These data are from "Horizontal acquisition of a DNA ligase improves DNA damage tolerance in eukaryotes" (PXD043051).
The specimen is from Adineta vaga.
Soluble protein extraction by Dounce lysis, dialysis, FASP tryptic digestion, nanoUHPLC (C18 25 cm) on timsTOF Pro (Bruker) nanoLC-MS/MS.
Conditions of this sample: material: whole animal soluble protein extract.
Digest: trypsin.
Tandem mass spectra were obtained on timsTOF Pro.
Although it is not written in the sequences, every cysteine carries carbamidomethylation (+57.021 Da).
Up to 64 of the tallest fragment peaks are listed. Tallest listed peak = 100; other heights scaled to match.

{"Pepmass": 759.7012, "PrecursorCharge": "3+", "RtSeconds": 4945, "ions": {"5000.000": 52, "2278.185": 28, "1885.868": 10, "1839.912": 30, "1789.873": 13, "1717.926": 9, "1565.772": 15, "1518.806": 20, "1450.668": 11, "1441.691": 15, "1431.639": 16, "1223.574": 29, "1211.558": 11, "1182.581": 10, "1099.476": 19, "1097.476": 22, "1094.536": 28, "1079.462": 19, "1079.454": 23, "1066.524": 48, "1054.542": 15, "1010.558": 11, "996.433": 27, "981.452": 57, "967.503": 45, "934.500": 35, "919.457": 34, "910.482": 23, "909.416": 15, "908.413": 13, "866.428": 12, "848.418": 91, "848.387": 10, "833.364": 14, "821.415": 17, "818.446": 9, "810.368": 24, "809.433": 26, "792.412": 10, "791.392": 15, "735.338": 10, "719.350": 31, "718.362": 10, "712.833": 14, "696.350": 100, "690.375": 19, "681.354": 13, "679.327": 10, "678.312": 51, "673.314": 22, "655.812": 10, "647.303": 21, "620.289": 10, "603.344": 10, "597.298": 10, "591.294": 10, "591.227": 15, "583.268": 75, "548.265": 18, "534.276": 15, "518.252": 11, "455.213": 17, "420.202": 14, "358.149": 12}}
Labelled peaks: {"y3": 420.202, "y4": 583.268, "y5": 696.350, "y6": 809.433, "y7": 910.482, "y8": 967.503, "y9": 1054.542, "b5": 620.289, "b6": 719.350, "b7": 866.428, "b8": 981.452, "b9": 1094.536, "b10": 1223.574, "b11(2+)": 655.812, "b14(2+)": 791.392, "y5-17": 679.327, "y6-17": 792.412, "b7-18": 848.418, "b13-18": 1450.668, "b16-18": 1839.912}
Possible identities:
1. YGYVHVFDIESGTLIYMNR [0.45]
2. YGYVHVFDIESGTLLYMNR [0.45]
These differ only by I and L, which have the same mass.
Measured neutral mass: 2276.082 Da